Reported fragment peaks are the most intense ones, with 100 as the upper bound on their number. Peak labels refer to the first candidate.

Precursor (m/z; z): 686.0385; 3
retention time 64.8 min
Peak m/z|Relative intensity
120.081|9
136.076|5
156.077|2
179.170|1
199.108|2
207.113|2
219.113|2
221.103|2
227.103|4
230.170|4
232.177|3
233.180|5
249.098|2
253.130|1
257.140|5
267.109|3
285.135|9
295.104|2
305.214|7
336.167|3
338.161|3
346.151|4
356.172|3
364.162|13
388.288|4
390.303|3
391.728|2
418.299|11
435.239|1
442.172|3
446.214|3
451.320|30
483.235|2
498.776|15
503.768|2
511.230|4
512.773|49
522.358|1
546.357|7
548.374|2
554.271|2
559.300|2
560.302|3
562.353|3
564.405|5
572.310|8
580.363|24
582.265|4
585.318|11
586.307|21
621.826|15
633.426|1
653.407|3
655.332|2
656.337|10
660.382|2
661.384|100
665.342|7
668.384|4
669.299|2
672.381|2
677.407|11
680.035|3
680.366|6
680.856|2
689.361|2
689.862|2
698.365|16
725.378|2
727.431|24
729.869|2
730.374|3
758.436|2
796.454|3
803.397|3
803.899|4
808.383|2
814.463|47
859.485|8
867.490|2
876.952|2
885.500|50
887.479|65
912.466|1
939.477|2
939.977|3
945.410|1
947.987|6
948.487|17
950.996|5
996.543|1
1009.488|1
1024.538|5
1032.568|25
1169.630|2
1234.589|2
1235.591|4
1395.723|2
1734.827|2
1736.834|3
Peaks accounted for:
* 451.320 = y1
* 580.363 = y2
* 727.431 = y3
* 814.463 = y4
* 885.500 = y5
* 1032.568 = y6
* 1169.630 = y7
* 585.318 = y7^2+
* 1395.723 = y9
* 698.365 = y9^2+
* 418.299 = b1
* 546.357 = b2
* 661.384 = b3
* 758.436 = b4
* 887.479 = b5
* 1024.538 = b6
* 512.773 = b6^2+
* 586.307 = b7^2+
* 621.826 = b8^2+
* 665.342 = b9^2+
* 803.397 = b11^2+
* 562.353 = y2-18
* 796.454 = y4-18
* 867.490 = y5-18
* 689.361 = y9-18^2+
* 503.768 = b6-18^2+
* 656.337 = b9-18^2+
* 729.869 = b10-18^2+
* 390.303 = a1
* 859.485 = a5
* 996.543 = a6
* 680.035 = precursor-18^3+
* 680.366 = precursor-17^3+
* 199.108 = int PE-28
* 219.113 = int FA
* 227.103 = int PE
* 249.098 = int EH-18
* 257.140 = int HF-28
* 267.109 = int EH
* 285.135 = int HF
* 346.151 = int PEH-18
* 356.172 = int HFA
* 364.162 = int PEH
* 511.230 = int PEHF
* 582.265 = int PEHFA
* 669.299 = int PEHFAS
* 120.081 = imm(F)
* 305.214 = intact tag
* 689.862 = y9-18^2+ M+1
* 730.374 = b10-18^2+ M+1
* 803.899 = b11^2+ M+1
First choice: (+304.21)-LQDPEHFASFEK(+304.21)
Confidence: firm
Not ruled out: nothing close
PTMs: a TMTpro tag on the N-terminus and a TMTpro tag on K12
Elemental formula: C82[13C]14H144N18[15N]4O27
Monoisotopic mass: 2055.0922 Da
Intensity explained: 80%
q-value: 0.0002
Organism: Mus musculus
Precursor neutral mass: 2055.094 Da

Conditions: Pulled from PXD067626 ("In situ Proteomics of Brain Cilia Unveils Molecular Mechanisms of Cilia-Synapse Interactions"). The specimen is from Mus musculus. Sample details: extract: streptavidin-enriched biotinylated proteins; fraction: fraction 5. Proteolysis was carried out with trypsin. For these spectra the fragmentation method was HCD.